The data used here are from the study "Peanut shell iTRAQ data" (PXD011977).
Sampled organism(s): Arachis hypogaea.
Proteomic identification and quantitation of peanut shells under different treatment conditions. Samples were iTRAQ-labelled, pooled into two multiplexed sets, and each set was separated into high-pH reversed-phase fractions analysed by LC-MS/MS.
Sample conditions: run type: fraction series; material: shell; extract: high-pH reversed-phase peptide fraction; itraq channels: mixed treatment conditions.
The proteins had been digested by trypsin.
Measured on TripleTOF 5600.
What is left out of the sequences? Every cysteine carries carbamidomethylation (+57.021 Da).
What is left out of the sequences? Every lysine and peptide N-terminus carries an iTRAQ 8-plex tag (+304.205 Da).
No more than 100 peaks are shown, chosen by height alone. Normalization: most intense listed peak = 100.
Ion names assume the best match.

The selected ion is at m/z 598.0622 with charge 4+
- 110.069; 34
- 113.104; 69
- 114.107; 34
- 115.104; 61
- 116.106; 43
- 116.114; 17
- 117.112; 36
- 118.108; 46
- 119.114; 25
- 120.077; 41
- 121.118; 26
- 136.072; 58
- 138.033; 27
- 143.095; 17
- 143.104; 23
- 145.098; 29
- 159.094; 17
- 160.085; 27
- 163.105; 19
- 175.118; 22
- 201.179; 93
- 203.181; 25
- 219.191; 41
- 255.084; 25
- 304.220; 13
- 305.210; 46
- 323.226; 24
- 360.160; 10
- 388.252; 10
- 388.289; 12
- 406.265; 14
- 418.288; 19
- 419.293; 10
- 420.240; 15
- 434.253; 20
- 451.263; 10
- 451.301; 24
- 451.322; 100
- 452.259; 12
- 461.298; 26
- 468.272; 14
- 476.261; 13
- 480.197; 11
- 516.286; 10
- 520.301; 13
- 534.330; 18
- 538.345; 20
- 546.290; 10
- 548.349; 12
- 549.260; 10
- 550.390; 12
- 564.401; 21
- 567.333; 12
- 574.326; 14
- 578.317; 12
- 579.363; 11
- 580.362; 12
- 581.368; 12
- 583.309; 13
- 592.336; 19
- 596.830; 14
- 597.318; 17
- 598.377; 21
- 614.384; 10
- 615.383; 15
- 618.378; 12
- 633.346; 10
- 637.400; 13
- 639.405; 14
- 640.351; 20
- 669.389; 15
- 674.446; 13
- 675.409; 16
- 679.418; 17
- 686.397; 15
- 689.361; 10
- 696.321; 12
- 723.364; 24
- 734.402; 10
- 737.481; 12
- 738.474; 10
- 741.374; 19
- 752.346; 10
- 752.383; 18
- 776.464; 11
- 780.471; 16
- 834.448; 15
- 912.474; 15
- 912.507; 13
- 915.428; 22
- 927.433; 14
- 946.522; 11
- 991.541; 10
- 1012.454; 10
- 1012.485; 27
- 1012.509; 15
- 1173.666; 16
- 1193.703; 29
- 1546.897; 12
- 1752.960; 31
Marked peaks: 113.104 (reporter ion), 115.104 (reporter ion), 118.108 (reporter ion), 305.210 (cleaved tag), 116.106 (reporter ion), 117.112 (reporter ion), 114.107 (reporter ion), 1012.485 (y8), 121.118 (reporter ion), 119.114 (reporter ion), 723.364 (b4-H2O), 175.118 (y1), 915.428 (y7), 741.374 (b4), 116.114 (reporter ion), 912.474 (b11^2), 468.272 (b1), 927.433 (b6-H2O), 583.309 (b2), 451.263 (y3), 752.346 (y6), 549.260 (y4-NH3)
Candidate: YDGTFGKPYGEDYIR 90%
Modified residues: only the fixed ones
Chemical formula: C96[13C]14H161N25[15N]2O32
Monoisotopic mass: 2388.2211 Da
Precursor error: -0.6 ppm
Bonds covered: 9 of 14
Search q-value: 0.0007
Taxon: Arachis hypogaea
Residues the ladder does not order: G3-T4, F5-K7, G10-E11, Y13-I14